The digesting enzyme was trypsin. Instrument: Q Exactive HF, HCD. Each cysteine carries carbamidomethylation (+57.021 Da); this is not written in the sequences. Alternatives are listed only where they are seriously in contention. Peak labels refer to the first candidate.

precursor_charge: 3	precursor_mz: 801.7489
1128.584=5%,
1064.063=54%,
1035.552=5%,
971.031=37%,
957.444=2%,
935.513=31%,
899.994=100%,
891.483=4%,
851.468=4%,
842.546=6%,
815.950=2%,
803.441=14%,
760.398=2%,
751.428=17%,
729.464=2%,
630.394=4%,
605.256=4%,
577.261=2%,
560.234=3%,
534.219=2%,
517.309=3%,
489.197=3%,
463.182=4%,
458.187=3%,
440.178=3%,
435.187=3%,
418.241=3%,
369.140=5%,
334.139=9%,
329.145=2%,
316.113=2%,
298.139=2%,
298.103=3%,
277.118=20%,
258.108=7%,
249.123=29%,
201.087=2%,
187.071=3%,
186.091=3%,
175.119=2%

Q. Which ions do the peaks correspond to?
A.
899.99  y16^2
1064.06  y20^2
971.03  y18^2
935.51  y17^2
249.12  a2
277.12  b2
751.43  y13^2
334.14  b3
258.11  GEA internal
842.55  y8
1035.55  y19^2
1128.58  y21^2
630.39  y6
851.47  y15^2
463.18  b4
891.48  y16-NH3^2
605.26  b6
435.19  a4
298.10  EGE-H2O internal
187.07  EG internal
418.24  y4
517.31  y5
815.95  y14^2
329.15  GEAA internal
316.11  EGE internal
534.22  b5
577.26  a6
729.46  y7
175.12  y1
201.09  EA internal
298.14  PAE internal

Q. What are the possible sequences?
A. {"FEGEAAPAEPQRYDLVLVSVGR": "very strong, 99%"}